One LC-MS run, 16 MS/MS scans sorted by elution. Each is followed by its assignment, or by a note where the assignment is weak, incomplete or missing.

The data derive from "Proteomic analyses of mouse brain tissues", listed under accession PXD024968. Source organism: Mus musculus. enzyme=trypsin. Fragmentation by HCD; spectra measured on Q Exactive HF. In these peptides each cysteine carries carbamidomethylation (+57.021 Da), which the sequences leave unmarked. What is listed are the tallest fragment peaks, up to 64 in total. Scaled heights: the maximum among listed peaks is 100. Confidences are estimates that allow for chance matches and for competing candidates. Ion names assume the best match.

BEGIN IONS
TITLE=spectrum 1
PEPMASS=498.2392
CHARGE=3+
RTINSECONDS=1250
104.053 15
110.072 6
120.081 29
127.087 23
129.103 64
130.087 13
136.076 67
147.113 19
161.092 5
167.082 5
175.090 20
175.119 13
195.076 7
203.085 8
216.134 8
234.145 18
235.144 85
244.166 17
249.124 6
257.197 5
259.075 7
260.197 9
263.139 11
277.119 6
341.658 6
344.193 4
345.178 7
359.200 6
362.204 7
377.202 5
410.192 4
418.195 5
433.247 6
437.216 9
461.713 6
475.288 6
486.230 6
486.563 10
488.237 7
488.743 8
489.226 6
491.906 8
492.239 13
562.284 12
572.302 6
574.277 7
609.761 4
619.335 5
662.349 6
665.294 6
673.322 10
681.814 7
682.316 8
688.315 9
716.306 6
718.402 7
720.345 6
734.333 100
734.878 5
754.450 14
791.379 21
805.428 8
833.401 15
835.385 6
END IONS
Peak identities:
104.05	M immonium
120.08	F immonium
129.10	b2(2+)
130.09	y1-NH3
147.11	y1
216.13	y2-H2O
234.15	y2
257.20	b2
344.19	y3-H2O
345.18	y3-NH3
362.20	y3
475.29	y4
492.24	precursor-H2O(3+)
572.30	y5-NH3
609.76	y10-H2O(2+)
665.29	b11-NH3(2+)
Suggested sequence: KKEFEMSNLQSK with an aluminium ion in place of three protons (+23.958 Da); the site is not settled
Match confidence: 0.90
Precursor neutral mass: 1491.696 Da

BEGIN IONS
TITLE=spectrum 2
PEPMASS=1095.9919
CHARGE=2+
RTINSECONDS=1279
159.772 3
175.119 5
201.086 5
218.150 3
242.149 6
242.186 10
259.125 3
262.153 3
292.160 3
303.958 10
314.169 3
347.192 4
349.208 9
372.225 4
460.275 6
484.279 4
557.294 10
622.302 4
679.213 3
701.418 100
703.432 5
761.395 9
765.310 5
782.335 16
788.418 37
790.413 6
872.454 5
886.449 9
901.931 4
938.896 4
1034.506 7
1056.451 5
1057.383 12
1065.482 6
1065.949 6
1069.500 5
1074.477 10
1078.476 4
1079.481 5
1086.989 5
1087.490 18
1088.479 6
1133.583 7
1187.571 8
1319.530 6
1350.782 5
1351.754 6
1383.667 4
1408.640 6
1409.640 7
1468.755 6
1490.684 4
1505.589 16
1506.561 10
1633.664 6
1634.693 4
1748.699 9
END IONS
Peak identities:
201.09	b2
314.17	b3
349.21	y3
372.23	int(KDK)
557.29	b5
622.30	y6
765.31	y7-NH3
782.34	y7
938.90	y16(2+)
1034.51	b9
1057.38	y9
1086.99	precursor-NH3(2+)
1087.49	precursor-NH3(2+) isotope
1133.58	b10
1319.53	y11
1408.64	b12
1409.64	b12 isotope
1505.59	y13
1633.66	y14
1748.70	y15
Suggested sequence: AELKDKGEYVCDCGTDTTK picked at isotope +1
Match confidence: 0.99
Molecular formula: C89H144N24O36S2
Backbone bonds with an ion: 11 of 18
Species: Mus musculus
Precursor neutral mass: 2189.969 Da (M+1 peak)

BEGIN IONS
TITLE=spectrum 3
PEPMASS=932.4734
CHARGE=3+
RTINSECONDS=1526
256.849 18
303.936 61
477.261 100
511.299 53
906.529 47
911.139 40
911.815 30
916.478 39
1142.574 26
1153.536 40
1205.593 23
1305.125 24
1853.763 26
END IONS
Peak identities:
477.26	b8(2+)
511.30	y5
1142.57	b19(2+)
1205.59	y21(2+)
Suggested sequence: IRDSLRPDHGQYM(+15.99)IKVENDHGVAK picked at isotope +1
Match confidence: 0.60
Precursor neutral mass: 2794.398 Da (M+1 peak)

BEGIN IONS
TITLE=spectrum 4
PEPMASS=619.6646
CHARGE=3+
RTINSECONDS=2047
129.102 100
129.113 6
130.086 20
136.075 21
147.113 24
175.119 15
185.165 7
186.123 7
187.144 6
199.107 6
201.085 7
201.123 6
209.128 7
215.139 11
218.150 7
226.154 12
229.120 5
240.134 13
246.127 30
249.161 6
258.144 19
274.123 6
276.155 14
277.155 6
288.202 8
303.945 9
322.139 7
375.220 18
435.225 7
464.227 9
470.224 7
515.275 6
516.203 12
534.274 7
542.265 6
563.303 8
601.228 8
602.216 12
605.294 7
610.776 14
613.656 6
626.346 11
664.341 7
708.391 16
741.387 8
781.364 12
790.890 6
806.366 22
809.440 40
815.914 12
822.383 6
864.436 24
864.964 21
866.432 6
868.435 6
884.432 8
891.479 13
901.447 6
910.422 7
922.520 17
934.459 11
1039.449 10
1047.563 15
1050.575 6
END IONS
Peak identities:
129.10	y1-H2O
130.09	y1-NH3
136.08	Y immonium
147.11	y1
187.14	int(IT-CO)
199.11	int(PT)
201.12	int(VE-CO)
209.13	b2-NH3
215.14	int(IT)
226.15	b2
229.12	int(VE)
249.16	int(YI-CO)
258.14	y2-H2O
276.16	y2
277.16	int(YI)
322.14	int(TGY)
375.22	y3
435.23	int(ITGY)
515.28	b10-H2O(2+)
605.29	b5
613.66	precursor-NH3(3+)
626.35	y12(2+)
708.39	y6
741.39	b14(2+)
806.37	b8
809.44	y7
815.91	y15(2+)
864.44	y16(2+)
922.52	y8
934.46	b9
Suggested sequence: KPTYDGGSKITGYIVEK picked at isotope +1
Match confidence: 0.99
Molecular formula: C84H134N20O27
Backbone bonds with an ion: 10 of 16
Species: Mus musculus
Precursor neutral mass: 1855.972 Da (M+1 peak)

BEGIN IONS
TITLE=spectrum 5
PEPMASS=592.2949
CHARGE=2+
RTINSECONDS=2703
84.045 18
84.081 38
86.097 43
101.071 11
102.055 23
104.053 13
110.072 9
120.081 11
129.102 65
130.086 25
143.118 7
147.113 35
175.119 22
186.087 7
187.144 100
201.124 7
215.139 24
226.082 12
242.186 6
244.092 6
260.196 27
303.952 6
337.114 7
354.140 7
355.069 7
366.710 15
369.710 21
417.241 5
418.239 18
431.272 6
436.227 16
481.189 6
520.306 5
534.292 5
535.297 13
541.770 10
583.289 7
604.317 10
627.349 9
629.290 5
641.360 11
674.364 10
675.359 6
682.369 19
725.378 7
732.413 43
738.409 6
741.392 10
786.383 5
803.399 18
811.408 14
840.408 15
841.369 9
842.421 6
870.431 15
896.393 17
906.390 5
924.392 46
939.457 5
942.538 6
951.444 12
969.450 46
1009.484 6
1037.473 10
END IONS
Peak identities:
84.05	E-H2O immonium
84.08	K-NH3 immonium
86.10	L/I immonium
101.07	Q immonium
102.06	E immonium
129.10	y1-H2O
130.09	y1-NH3
147.11	y1
187.14	a2
215.14	b2
242.19	y2-H2O
260.20	y2
481.19	b4
541.77	y9(2+)
583.29	precursor-H2O(2+)
840.41	y7
896.39	a8
924.39	b8
951.44	y8-H2O
969.45	y8
1009.48	a9
1037.47	b9
Suggested sequence: TLEDQVSELK with a sodium ion in place of a proton (+21.982 Da) (unlocalised)
Match confidence: 0.90
Precursor neutral mass: 1182.575 Da

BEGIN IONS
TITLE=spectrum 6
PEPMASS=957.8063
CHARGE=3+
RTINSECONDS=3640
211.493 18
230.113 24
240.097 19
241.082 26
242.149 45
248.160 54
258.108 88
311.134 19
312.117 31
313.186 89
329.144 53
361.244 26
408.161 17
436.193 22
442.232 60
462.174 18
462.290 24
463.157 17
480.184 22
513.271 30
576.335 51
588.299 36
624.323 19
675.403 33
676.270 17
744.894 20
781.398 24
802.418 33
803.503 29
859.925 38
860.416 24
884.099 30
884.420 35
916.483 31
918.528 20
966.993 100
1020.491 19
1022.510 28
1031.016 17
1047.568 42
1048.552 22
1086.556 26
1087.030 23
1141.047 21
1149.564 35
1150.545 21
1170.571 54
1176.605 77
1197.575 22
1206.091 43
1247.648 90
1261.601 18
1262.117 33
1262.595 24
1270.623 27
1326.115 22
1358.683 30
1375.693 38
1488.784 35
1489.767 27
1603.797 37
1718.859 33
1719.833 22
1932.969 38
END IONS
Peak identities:
744.89	y12(2+)
802.42	y13(2+)
1020.49	y8
1087.03	y19-NH3(2+)
1262.60	y10
1358.68	y11-NH3
1375.69	y11
1488.78	y12
1603.80	y13
Suggested sequence: EGGPNPENNSSLAN(+0.98)ILELCRSKNMPK picked at isotope +1
Match confidence: 0.30
Other possibilities: EGGPNPENNSSLANILELCRSKNMPK picked at isotope +2 (prob. 0.20)
The 1 Da shift has two readings: isotope or deamidation.
Precursor neutral mass: 2870.397 Da (M+1 peak)

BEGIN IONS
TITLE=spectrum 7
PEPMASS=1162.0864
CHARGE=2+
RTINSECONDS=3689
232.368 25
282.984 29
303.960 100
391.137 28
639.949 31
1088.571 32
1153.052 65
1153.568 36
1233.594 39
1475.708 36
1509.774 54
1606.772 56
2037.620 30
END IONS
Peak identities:
1088.57	b9
1233.59	y12
1475.71	y14
1606.77	y15
Suggested sequence: EKSELKMEIDDLSSNAEAIAK picked at isotope +2
Match confidence: 0.60
Precursor neutral mass: 2322.158 Da (M+2 peak)

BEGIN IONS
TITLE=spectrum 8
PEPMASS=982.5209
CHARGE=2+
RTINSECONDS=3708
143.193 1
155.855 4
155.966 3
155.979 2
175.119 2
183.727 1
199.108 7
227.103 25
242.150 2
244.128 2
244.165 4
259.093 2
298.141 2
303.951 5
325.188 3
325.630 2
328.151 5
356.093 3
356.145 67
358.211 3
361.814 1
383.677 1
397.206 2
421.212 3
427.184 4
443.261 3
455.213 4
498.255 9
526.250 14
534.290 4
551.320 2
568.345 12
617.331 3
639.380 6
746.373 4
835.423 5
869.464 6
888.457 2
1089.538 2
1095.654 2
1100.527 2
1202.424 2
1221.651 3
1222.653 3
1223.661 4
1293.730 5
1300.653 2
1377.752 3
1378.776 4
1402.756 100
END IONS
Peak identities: no ion series assigned
Suggested sequence: unassigned
Precursor neutral mass: 1963.027 Da

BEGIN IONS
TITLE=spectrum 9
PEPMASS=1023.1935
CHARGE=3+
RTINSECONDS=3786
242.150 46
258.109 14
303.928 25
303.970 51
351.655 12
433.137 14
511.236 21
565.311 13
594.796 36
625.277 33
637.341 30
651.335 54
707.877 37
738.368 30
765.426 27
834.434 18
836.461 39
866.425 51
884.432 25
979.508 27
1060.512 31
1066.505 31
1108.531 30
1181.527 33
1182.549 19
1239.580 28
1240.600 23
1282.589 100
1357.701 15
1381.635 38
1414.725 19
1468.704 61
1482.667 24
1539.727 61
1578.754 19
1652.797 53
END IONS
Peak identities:
242.15	b2
258.11	int(QE)
565.31	y4
594.80	b10(2+)
651.34	b11(2+)
707.88	b12(2+)
765.43	y6
834.43	b15-H2O(2+)
836.46	y7
1060.51	b9
1066.51	y9
1181.53	y10
1282.59	y11
1381.64	y12
1414.73	b12
1468.70	y13
1539.73	y14
1652.80	y15
Suggested sequence: IQEFKGGYHQLIIASVTDDDATVYQVR picked at isotope +1
Match confidence: 0.99
Molecular formula: C137H212N36O44
Backbone bonds with an ion: 14 of 26
Species: Mus musculus
Precursor neutral mass: 3066.559 Da (M+1 peak)

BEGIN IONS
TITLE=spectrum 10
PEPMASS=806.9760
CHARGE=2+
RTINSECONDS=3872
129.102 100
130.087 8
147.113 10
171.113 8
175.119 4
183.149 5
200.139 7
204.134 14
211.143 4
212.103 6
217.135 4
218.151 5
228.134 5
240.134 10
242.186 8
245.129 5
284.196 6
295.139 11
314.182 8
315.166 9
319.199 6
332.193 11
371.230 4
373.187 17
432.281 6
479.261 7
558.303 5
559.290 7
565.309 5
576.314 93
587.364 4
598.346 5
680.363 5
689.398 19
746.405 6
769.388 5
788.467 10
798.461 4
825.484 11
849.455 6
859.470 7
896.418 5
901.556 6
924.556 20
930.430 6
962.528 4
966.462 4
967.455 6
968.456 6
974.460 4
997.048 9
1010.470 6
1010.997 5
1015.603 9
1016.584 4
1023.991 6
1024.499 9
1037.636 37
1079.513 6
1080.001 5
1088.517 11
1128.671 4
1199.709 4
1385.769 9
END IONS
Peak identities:
129.10	y1-H2O
130.09	y1-NH3
147.11	y1
200.14	int(LN-CO)
204.13	y2
211.14	b2-NH3
217.14	int(PF-CO)
228.13	int(LN)
245.13	int(PF)
314.18	y3-H2O
315.17	y3-NH3
332.19	y3
373.19	int(PFQ)
479.26	y4
559.29	y5-NH3
576.31	y5
689.40	y6
788.47	y7
798.46	precursor-NH3(2+)
825.48	b8
901.56	y8
924.56	b9
1015.60	y9
1037.64	b10
1128.67	y10
1199.71	y11
1385.77	y13
Suggested sequence: KVGEALNLVIPFQGK
Match confidence: 0.99
Molecular formula: C75H125N19O20
Backbone bonds with an ion: 12 of 14
Species: Mus musculus
Precursor neutral mass: 1611.937 Da

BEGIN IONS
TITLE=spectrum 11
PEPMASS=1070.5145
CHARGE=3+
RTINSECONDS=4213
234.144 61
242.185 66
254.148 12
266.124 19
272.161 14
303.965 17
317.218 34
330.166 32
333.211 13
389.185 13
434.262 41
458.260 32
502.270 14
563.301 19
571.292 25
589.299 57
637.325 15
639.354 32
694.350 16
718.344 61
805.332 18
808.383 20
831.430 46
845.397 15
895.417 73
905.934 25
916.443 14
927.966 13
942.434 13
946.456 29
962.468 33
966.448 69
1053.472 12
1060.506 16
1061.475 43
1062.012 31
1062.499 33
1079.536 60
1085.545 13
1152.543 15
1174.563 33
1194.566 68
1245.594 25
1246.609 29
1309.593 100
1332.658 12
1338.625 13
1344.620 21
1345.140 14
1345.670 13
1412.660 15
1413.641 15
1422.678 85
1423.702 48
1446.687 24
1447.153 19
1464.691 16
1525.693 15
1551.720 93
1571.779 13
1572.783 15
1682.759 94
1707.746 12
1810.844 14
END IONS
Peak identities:
254.15	b3-H2O
272.16	b3
317.22	y3
637.33	b6
1194.57	y20(2+)
1344.62	y23(2+)
1447.15	b25(2+)
1525.69	b14
1571.78	y13
1572.78	y13 isotope
Suggested sequence: AVTLHDQGTTQ(+0.98)WADLSSQFYLREEDIGK
Match confidence: 0.30
Other possibilities: AVTLHDQGTTQWADLSSQ(+0.98)FYLREEDIGK (prob. 0.20); AVTLHDQ(+0.98)GTTQWADLSSQFYLREEDIGK (prob. 0.05)
The site of the modification is ambiguous.
Precursor neutral mass: 3208.522 Da

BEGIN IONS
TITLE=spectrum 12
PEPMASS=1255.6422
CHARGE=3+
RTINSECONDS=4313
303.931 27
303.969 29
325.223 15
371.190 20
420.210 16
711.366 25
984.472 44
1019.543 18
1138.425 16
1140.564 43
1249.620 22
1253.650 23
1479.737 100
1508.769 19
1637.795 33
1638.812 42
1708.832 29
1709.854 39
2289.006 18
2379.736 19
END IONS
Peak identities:
325.22	int(PVK)
371.19	b3
420.21	y4
711.37	y6
984.47	y8
1140.56	y10
1253.65	b12
1479.74	y13
1637.80	y15
1638.81	y31-H2O(2+)
1708.83	y16
Suggested sequence: QLEPVKVTVGDSASLQCQLAGTPEIGVSWYKGDTK picked at isotope +3
Match confidence: 0.85
Molecular formula: C165H265N43O55S
Backbone bonds with an ion: 9 of 34
Species: Mus musculus
Precursor neutral mass: 3763.905 Da (M+3 peak)

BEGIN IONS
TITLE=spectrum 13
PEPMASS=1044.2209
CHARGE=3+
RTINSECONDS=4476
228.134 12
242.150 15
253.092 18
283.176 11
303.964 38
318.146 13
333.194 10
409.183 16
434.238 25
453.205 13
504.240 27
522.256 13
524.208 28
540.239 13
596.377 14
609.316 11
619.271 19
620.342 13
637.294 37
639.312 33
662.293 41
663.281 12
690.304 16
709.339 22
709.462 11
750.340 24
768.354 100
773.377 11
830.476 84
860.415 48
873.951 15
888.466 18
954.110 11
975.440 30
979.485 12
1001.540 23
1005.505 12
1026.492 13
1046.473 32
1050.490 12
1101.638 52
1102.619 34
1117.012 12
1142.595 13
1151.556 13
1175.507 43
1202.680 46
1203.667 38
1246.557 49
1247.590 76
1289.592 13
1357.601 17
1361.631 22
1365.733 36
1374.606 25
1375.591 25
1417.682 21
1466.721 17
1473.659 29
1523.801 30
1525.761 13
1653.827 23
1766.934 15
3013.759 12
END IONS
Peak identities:
283.18	int(PGK)
333.19	y2
434.24	y3
453.21	b4
540.24	b5
596.38	int(PGKSII)
620.34	y5
639.31	b6
750.34	b7-H2O
768.35	b7
830.48	y7
873.95	b17-NH3(2+)
1005.51	b19-H2O(2+)
1101.64	y10
1202.68	y11
1365.73	y12
1523.80	y14
Suggested sequence: LSDHSVEPGKSIILEGTYTGTLPISVTWK picked at isotope +2
Match confidence: 0.90
Molecular formula: C142H226N34O45
Backbone bonds with an ion: 12 of 28
Species: Mus musculus
Precursor neutral mass: 3129.641 Da (M+2 peak)

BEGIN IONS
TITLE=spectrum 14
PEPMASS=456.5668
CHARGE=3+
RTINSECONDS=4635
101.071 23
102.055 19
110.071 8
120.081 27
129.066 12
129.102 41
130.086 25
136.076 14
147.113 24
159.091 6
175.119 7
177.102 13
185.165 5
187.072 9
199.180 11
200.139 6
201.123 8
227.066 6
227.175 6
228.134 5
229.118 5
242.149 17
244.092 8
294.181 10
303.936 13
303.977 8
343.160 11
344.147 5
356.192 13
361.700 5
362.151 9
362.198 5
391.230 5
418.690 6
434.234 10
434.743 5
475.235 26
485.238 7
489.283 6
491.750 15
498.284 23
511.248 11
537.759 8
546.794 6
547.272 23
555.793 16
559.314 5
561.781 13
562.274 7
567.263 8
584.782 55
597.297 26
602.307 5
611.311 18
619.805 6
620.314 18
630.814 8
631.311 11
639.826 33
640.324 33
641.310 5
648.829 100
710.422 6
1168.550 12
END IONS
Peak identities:
101.07	a2
102.06	E immonium
120.08	F immonium
129.07	b2
129.10	y1-H2O
130.09	y1-NH3
147.11	y1
294.18	y2
391.23	y3
546.79	y9-H2O(2+)
555.79	y9(2+)
611.31	y10-H2O(2+)
620.31	y10(2+)
639.83	y11-H2O(2+)
640.32	y11-NH3(2+)
648.83	y11(2+)
Suggested sequence: AGEDVQLLIPFK, carrying a calcium ion in place of two protons (+37.947 Da) at an undetermined site
Match confidence: 0.90
Species: Mus musculus
Precursor neutral mass: 1366.679 Da

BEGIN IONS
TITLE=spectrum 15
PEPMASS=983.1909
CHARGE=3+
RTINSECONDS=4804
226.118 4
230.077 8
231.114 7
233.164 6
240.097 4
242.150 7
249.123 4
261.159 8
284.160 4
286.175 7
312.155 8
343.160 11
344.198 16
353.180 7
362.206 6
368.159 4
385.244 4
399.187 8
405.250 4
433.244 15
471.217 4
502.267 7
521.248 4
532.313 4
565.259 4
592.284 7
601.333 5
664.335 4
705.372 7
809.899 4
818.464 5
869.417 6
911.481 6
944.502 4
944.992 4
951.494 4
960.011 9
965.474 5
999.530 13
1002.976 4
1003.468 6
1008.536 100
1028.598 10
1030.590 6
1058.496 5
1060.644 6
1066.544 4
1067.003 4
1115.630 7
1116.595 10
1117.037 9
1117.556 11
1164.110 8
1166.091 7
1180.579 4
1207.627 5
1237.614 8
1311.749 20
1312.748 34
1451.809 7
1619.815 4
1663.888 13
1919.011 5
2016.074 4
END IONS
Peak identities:
231.11	b2-H2O
249.12	b2
284.16	int(VSP)
286.18	int(TLA)
312.16	int(PVD)
344.20	b3-H2O
353.18	int(PPGT)
362.21	b3
385.24	int(TLAV)
399.19	int(SPVD)
405.25	a4
433.24	b4
532.31	b5
565.26	int(PPGTPD)
601.33	b6-H2O
911.48	y16(2+)
951.49	y17-NH3(2+)
960.01	y17(2+)
999.53	y18-H2O(2+)
1008.54	y18(2+)
1060.64	y9
1164.11	y21(2+)
1207.63	y22(2+)
1451.81	y12
1663.89	y14
1919.01	y17
2016.07	y18
Suggested sequence: FTLAVSPVDPPGTPDYIDVTRETITLK picked at isotope +2
Match confidence: 0.90
Molecular formula: C134H213N31O43
Backbone bonds with an ion: 11 of 26
Species: Mus musculus
Precursor neutral mass: 2946.551 Da (M+2 peak)

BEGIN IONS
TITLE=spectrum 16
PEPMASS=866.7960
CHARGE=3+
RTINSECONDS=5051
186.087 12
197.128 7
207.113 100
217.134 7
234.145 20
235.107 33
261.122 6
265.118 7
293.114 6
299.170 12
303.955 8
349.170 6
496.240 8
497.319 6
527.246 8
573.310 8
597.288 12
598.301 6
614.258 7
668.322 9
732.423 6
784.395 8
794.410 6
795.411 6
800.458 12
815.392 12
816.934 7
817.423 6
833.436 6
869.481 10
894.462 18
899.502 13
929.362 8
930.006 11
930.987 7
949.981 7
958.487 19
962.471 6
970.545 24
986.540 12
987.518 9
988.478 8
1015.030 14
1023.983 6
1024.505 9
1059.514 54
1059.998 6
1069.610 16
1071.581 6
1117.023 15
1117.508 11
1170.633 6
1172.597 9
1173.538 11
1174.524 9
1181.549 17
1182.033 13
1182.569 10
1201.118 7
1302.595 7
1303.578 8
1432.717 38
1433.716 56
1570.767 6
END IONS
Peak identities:
197.13	b2
527.25	b5
573.31	y5
833.44	y24(3+)
899.50	y8
930.01	y18(2+)
970.55	y9
986.54	y19(2+)
1069.61	y10
1201.12	y23(2+)
Suggested sequence: VPSENVLGEVGDGFKVAVNILNNGR picked at isotope +1
Match confidence: 0.90
Molecular formula: C113H185N33O37
Backbone bonds with an ion: 9 of 24
Species: Mus musculus
Precursor neutral mass: 2597.366 Da (M+1 peak)